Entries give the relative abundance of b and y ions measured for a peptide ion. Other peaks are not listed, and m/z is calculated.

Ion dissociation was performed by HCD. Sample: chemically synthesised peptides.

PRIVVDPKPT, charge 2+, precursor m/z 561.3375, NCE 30
680.409,100(b6) 217.118,93(y2) 442.266,33(y4) 905.557,24(b8)
120.066,5(y1) 501.808,5(b9 2+) 453.282,3(b8 2+) 565.382,3(b5)
777.462,3(b7) 254.161,2(b2) 345.213,2(y3) 340.708,1(b6 2+)
466.314,1(b4)

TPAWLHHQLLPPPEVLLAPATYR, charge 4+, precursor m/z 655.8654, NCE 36
607.320,100(y5) 1197.653,73(b10) 678.357,51(y6) 599.330,40(b10 2+)
791.441,39(y7) 647.856,23(b11 2+) 304.164,20(y5 2+) 809.430,20(b14 2+)
542.788,17(b9 2+) 1084.569,17(b9) 486.246,14(b8 2+) 510.267,14(y4)
422.217,13(b7 2+) 648.368,12(b17 3+) 432.240,11(b11 3+) 904.525,10(y8)
175.119,9(y1) 439.230,8(y3) 696.383,8(b12 2+) 858.965,8(b15 2+)
1294.705,8(b11) 270.145,7(b3) 843.426,7(b7) 971.485,7(b8)
199.108,4(b2) 338.182,4(y2) 706.367,4(b6) 399.889,2(b10 3+)
1003.594,2(y9) 569.308,1(b5)

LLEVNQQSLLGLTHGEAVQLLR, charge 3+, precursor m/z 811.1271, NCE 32
227.175,100(b2) 989.047,64(y18 2+) 356.218,61(b3) 1293.727,55(y12)
885.515,53(y8) 803.967,52(y15 2+) 1123.622,44(y10) 1022.574,42(y9)
647.367,38(y12 2+) 1103.103,36(y20 2+) 1038.582,34(y19 2+) 703.909,30(y13 2+)
867.997,30(y16 2+) 1406.811,23(y13) 511.791,22(y9 2+) 760.451,19(y14 2+)
932.026,18(y17 2+) 175.119,15(y1) 562.315,15(y10 2+) 699.451,14(y6)
1236.706,14(y11) 529.346,13(y4) 828.494,9(y7) 455.286,8(b4)
1606.927,8(y15) 288.203,6(y2) 628.414,6(y5) 1519.896,6(y14)
401.287,5(y3) 618.857,4(y11 2+) 697.388,4(b6) 569.329,3(b5)
912.479,3(b8) 1159.645,3(y21 2+) 825.446,2(b7) 1025.563,2(b9)
1195.668,2(b11) 1734.986,2(y16) 1803.960,1(b17)

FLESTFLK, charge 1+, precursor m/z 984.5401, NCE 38
261.160,100(b2) 147.113,37(y1) 390.202,37(b3) 260.197,36(y2)
407.265,24(y3) 595.345,13(y5) 508.313,11(y4) 477.234,5(b4)
578.282,5(b5) 724.388,4(y6) 837.472,3(y7)

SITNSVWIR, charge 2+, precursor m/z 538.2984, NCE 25
875.473,100(y7) 201.123,39(b2) 774.426,26(y6) 474.282,23(y3)
660.383,22(y5) 438.240,17(y7 2+) 573.351,13(y4) 302.171,9(b3)
175.119,8(y1) 288.203,5(y2) 503.246,3(b5) 494.782,2(y8 2+)

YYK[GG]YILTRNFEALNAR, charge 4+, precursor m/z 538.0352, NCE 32
652.857,100(y11 2+) 360.199,53(y3) 596.315,48(y10 2+) 544.320,40(y5)
473.283,31(y4) 709.399,20(y12 2+) 569.272,17(b3) 175.119,16(y1)
732.335,15(b4) 845.419,12(b5) 665.351,9(b9 2+) 246.156,8(y2)
790.931,8(y13 2+) 327.134,7(b2) 597.314,6(b13 3+) 673.363,5(y6)
545.791,4(y9 2+) 803.407,4(b11 2+) 237.145,3(y4 2+) 738.885,3(b10 2+)
838.925,3(b12 2+) 423.213,2(b5 2+) 608.330,2(b8 2+) 820.431,2(y7)
934.474,2(y8) 180.603,1(y3 2+) 272.664,1(y5 2+)